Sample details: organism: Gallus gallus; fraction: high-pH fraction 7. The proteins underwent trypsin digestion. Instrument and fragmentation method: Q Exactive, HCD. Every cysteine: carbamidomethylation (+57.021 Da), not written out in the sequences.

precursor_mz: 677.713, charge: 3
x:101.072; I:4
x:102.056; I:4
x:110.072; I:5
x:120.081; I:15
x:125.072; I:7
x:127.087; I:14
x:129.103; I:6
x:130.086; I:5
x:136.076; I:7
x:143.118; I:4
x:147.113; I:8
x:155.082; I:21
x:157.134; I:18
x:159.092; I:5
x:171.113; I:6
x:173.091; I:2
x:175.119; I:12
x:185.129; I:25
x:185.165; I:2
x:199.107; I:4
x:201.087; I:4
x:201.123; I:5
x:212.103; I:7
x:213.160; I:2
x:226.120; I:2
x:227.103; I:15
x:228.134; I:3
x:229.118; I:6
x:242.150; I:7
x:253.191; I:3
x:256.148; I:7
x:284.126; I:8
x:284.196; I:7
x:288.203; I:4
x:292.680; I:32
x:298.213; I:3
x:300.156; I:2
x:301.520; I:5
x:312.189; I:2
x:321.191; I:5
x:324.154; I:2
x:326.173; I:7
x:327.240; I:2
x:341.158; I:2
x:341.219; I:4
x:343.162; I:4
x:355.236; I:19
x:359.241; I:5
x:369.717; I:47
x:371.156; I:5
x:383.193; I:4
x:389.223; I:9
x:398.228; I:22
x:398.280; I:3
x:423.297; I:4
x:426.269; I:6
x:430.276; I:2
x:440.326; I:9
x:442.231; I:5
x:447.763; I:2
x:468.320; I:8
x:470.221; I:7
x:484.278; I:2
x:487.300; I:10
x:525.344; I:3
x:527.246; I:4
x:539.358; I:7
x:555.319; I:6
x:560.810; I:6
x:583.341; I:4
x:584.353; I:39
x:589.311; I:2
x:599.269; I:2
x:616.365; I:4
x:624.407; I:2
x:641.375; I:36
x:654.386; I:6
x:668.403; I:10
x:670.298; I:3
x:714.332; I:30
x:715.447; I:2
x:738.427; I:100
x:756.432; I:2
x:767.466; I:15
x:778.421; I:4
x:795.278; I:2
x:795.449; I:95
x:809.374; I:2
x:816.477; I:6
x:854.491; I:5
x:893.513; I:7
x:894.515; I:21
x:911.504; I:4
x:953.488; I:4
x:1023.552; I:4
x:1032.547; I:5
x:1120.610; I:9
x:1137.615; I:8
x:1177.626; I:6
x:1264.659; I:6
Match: ALLGLAEVSGPEVGPGPGAALR
Confidence in the match: 0.99
Formula: C90H151N25O28
Calculated monoisotopic mass: 2030.1160 Da
Share of listed intensity explained: 76%
Cleavages seen: 20 of 21
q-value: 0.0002
Protein match: Protein HGH1 homolog (HGH1, A0A8V0Y6C7)
Taxon: Gallus gallus
Identified fragments: 102.056 -> Imm-E, 127.087 -> internal GP-CO, 143.118 -> internal LG-CO, 155.082 -> internal GP, 157.134 -> a2, 171.113 -> internal LG, 173.091 -> internal AE-CO, 175.119 -> y1, 185.129 -> b2, 199.107 -> internal PE-CO, 201.087 -> internal AE, 201.123 -> internal EV-CO, 212.103 -> internal GPG, 226.120 -> internal PGA, 227.103 -> internal PE, 229.118 -> internal EV, 242.150 -> internal GLA, 284.126 -> internal GPE, 284.196 -> internal LLG, 288.203 -> y2, 292.680 -> y6^2+, 298.213 -> b3, 300.156 -> internal AEV, 321.191 -> y7^2+, 326.173 -> internal PEV, 327.240 -> a4, 355.236 -> b4, 359.241 -> y3, 369.717 -> y8^2+, 371.156 -> internal SGPE, 383.193 -> internal GPEV, 398.228 -> y9^2+, 430.276 -> y4, 440.326 -> a5, 447.763 -> y10^2+, 468.320 -> b5, 487.300 -> y5, 539.358 -> b6, 560.810 -> y12^2+, 584.353 -> y6, 641.375 -> y7, 668.403 -> b7, 738.427 -> y8, 767.466 -> b8, 778.421 -> y9-NH3, 795.449 -> y9, 854.491 -> b9, 893.513 -> b10-H2O, 894.515 -> y10, 1023.552 -> y11, 1120.610 -> y12, 1137.615 -> b12, 1177.626 -> y13, 1264.659 -> y14